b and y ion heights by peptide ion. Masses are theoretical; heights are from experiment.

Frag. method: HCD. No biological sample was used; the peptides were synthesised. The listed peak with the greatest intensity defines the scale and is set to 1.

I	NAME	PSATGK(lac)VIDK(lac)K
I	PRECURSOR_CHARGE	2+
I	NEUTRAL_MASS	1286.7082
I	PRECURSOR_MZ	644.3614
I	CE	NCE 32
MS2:
347.2289 1.000 [y2]
256.1292 0.910 [b3]
185.0921 0.879 [b2]
147.1128 0.723 [y1]
357.1768 0.716 [b4]
674.4083 0.473 [y5]
1103.6306 0.471 [y9]
1032.5935 0.414 [y8]
462.2558 0.396 [y3]
931.5459 0.380 [y7]
471.2505 0.312 [b9++]
614.3144 0.286 [b6]
1190.6627 0.240 [y10]
575.3399 0.232 [y4]
713.3828 0.187 [b7]
941.4938 0.166 [b9]
595.8350 0.082 [y10++]
874.5244 0.079 [y6]
466.2766 0.069 [y7++]
413.7371 0.065 [b8++]
414.1983 0.040 [b5]
$$$$

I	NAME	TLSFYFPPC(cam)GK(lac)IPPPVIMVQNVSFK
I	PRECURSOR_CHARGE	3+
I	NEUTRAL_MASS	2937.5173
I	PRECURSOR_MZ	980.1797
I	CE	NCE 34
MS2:
1261.6973 1.000 [y11]
147.1128 0.878 [y1]
679.8787 0.789 [y12++]
215.1390 0.764 [b2]
294.1812 0.735 [y2]
1065.5762 0.683 [y9]
1455.8029 0.651 [y13]
728.4050 0.619 [y13++]
759.3712 0.608 [b6]
$$$$

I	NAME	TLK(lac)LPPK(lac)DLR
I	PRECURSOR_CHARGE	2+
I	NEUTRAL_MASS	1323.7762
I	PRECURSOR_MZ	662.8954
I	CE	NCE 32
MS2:
797.4516 1.000 [y6]
415.2551 0.414 [b3]
399.2294 0.301 [y6++]
910.5356 0.273 [y7]
175.1190 0.213 [y1]
288.2030 0.170 [y2]
1110.6517 0.156 [y8]
215.1390 0.154 [b2]
700.3988 0.082 [y5]
528.3392 0.040 [b4]
403.2299 0.033 [y3]
455.7715 0.023 [y7++]
612.3715 0.009 [y9++]
$$$$

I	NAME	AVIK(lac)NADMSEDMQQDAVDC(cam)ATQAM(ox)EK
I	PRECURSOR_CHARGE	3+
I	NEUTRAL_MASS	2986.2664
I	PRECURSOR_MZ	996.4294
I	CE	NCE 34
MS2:
494.2279 1.000 [y4]
423.1908 0.703 [y3]
622.2865 0.605 [y5]
723.3342 0.592 [y6]
147.1128 0.559 [y1]
669.3930 0.521 [b6]
1246.5620 0.470 [b11]
171.1128 0.376 [b2]
598.3559 0.298 [b5]
276.1554 0.263 [y2]
284.1969 0.263 [b3]
212.0990 0.194 [y3++]
$$$$

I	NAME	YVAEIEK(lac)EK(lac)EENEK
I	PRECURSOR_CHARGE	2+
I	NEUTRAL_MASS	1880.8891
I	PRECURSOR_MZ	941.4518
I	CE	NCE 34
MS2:
263.1390 1.000 [b2]
1306.6008 0.735 [y9]
1177.5582 0.590 [y8]
848.3996 0.527 [y6]
977.4422 0.525 [y7]
334.1761 0.483 [b3]
648.2835 0.425 [y5]
519.2409 0.374 [y4]
463.2187 0.333 [b4]
390.1983 0.326 [y3]
1619.7646 0.325 [y12]
1419.6849 0.315 [y10]
1548.7275 0.175 [y11]
147.1128 0.143 [y1]
276.1554 0.072 [y2]
576.3028 0.071 [b5]
$$$$

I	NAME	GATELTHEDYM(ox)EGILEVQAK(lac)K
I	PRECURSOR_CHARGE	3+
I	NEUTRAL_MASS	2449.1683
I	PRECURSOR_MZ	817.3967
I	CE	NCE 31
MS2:
774.4356 1.000 [y6]
887.5197 0.701 [y7]
645.3930 0.586 [y5]
347.2289 0.452 [y2]
418.2660 0.417 [y3]
546.3246 0.365 [y4]
147.1128 0.355 [y1]
1117.4796 0.305 [b10]
954.4163 0.215 [b9]
725.7932 0.201 [b13++]
1057.6252 0.193 [y9]
230.1135 0.167 [b3]
1186.6677 0.152 [y10]
1450.5791 0.144 [b13]
1264.5150 0.143 [b11]
839.3893 0.130 [b8]
129.0659 0.089 [b2]
573.2878 0.076 [b6]
632.7612 0.073 [b11++]
1563.6632 0.061 [b14]
472.2402 0.059 [b5]
782.3352 0.052 [b14++]
710.3468 0.051 [b7]
697.2825 0.044 [b12++]
1393.5576 0.042 [b12]
1161.5621 0.035 [y19++]
559.2435 0.033 [b10++]
989.9750 0.020 [y16++]
477.7118 0.016 [b9++]
1197.0807 0.010 [y20++]
939.4511 0.007 [y15++]
1152.5387 0.005 [b20++]
1676.7472 0.005 [b15]
593.8375 0.003 [y10++]
$$$$

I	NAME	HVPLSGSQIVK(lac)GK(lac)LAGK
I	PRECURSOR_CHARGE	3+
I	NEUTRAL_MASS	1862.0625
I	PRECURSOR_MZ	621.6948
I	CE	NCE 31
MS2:
147.1128 1.000 [y1]
806.4155 0.915 [b8]
845.5091 0.835 [y7]
645.3930 0.681 [y6]
275.1714 0.554 [y3]
204.1343 0.545 [y2]
237.1346 0.482 [b2]
944.5775 0.390 [y8]
388.2554 0.240 [y4]
1018.5680 0.212 [b10]
339.6821 0.191 [b7++]
591.3250 0.190 [b6]
1057.6616 0.173 [y9]
919.4996 0.126 [b9]
423.2582 0.096 [y7++]
678.3569 0.071 [b7]
472.7924 0.051 [y8++]
1218.6841 0.049 [b11]
863.5091 0.026 [y16++]
588.3715 0.017 [y5]
$$$$

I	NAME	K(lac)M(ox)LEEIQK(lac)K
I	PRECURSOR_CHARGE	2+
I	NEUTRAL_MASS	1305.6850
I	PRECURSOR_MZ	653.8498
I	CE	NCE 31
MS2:
959.5408 1.000 [y7]
347.2289 0.505 [y2]
147.1128 0.495 [y1]
348.1588 0.492 [b2]
846.4567 0.472 [y6]
461.2428 0.388 [b3]
588.3715 0.299 [y4]
590.2854 0.262 [b4]
1106.5762 0.243 [y8]
717.4141 0.219 [y5]
719.3280 0.200 [b5]
580.7970 0.106 [b8++]
1160.5868 0.085 [b8]
960.4706 0.075 [b7]
480.2740 0.062 [y7++]
832.4121 0.038 [b6]
$$$$

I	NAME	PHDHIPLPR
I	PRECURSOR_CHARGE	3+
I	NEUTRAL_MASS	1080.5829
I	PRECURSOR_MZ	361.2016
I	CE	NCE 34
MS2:
272.1717 1.000 [y2]
175.1190 0.621 [y1]
482.3085 0.376 [y4]
235.1190 0.157 [b2]
350.1459 0.114 [b3]
487.2048 0.089 [b4]
385.2558 0.060 [y3]
244.1060 0.038 [b4++]
241.6579 0.034 [y4++]
136.5895 0.021 [y2++]
732.4515 0.018 [y6]
118.0631 0.007 [b2++]
$$$$